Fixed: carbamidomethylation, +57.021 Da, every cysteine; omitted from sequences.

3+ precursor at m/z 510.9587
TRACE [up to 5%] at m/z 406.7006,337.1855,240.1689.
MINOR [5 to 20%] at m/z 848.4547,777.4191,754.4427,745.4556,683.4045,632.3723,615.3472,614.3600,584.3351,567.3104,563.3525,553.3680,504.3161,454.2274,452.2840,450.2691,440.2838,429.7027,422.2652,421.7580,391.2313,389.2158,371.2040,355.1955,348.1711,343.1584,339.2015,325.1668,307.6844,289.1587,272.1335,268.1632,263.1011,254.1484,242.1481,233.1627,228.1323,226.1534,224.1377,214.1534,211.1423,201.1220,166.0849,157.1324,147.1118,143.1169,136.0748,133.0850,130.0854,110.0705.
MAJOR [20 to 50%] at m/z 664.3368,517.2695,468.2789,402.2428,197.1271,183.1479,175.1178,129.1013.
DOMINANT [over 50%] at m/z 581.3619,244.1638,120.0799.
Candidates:
  GLVASKPTLATMSVR (50%)
  EIPVISASTQIMLK picked at isotope +1 (20%)
Precursor neutral mass: 1529.854 Da
Labelled peaks under the best match: 143.1169 -> a2, 175.1178 -> y1, 389.2158 -> y7^2, 664.3368 -> y6, 754.4427 -> b8, 777.4191 -> y7

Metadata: Sample details: genotype: wild type. Digestion enzyme: trypsin. Which fragmentation method? HCD.